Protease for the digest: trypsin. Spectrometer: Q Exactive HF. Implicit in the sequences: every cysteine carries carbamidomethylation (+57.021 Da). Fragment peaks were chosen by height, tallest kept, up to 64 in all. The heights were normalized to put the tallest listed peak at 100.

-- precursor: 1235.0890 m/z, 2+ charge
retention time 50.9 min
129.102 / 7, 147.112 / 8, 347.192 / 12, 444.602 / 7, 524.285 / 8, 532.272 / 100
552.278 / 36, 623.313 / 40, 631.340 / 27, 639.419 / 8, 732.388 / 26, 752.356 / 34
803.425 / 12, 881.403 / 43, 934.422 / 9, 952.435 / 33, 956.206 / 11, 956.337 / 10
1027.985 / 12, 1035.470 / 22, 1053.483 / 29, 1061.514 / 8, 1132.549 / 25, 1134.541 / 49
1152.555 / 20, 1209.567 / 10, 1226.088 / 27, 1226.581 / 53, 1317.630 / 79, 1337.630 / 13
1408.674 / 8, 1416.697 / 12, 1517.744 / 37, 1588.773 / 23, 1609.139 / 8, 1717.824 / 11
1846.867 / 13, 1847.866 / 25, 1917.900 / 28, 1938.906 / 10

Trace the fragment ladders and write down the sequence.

Given a precursor m/z of 1235.0890 and a charge of 2+, the neutral mass equals 2468.163 Da.

y series, C-terminal end first, starting from the mass of water plus a proton (19.018):
y1 147.112: +128.094 = K
y3 347.192: +200.080 = a gap that may be A + E (this step gives no order)
y5 532.272: +185.080 = a gap that may be A + N, or G + Q (this step gives no order)
y6 631.340: +99.068 = V
y7 732.388: +101.048 = T
y8 803.425: +71.037 = A
y10 1061.514: +258.089 = a mass that would fit E + E
y11 1132.549: +71.035 = A
y13 1317.630: +185.081 = a gap that may be A + N, or G + Q (this step gives no order)
y14 1416.697: +99.067 = V
y15 1517.744: +101.047 = T
y16 1588.773: +71.029 = A
y17 1717.824: +129.051 = E
y18 1846.867: +129.043 = E
y19 1917.900: +71.033 = A
The whole peptide (MH+) lies 551.27 above the last y ion, matching a gap, not read here

We read the b series from the N-terminus, starting from a proton (1.007):
b 552.278: +551.271 = a gap, not read here
b 623.313: +71.035 = A
b 752.356: +129.043 = E
b 881.403: +129.047 = E
b 952.435: +71.032 = A
b 1053.483: +101.048 = T
b 1152.555: +99.072 = V
b 1209.567: +57.012 = G
b 1337.630: +128.063 = Q
b 1408.674: +71.044 = A

From these steps alone: [551.271 Da]AEEATVGQA[258.089 Da]ATV[185.080 Da][200.080 Da]K.

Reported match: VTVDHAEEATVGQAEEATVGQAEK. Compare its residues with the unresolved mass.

Gap 551.271 -> VTVDH (551.270)
Gap 258.089 -> EE (258.085)
Gap 185.080 -> GQ (185.080)
Gap 200.080 -> AE (200.080)
The peptide's calculated mass is 2468.167 Da.

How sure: 99%
Peak identities: 129.102 -> y1-18, 147.112 -> y1, 347.192 -> y3, 524.285 -> a5, 532.272 -> y5, 552.278 -> b5, 623.313 -> b6, 631.340 -> y6, 732.388 -> y7, 752.356 -> b7, 803.425 -> y8, 881.403 -> b8, 934.422 -> b9-18, 952.435 -> b9, 1027.985 -> y20^2, 1035.470 -> b10-18, 1053.483 -> b10, 1061.514 -> y10, 1132.549 -> y11, 1134.541 -> b11-18, 1152.555 -> b11, 1209.567 -> b12, 1226.088 -> prec-18^2, 1226.581 -> prec-17^2, 1317.630 -> y13, 1337.630 -> b13, 1408.674 -> b14, 1416.697 -> y14, 1517.744 -> y15, 1588.773 -> y16, 1717.824 -> y17, 1846.867 -> y18, 1847.866 -> y18 isotope, 1917.900 -> y19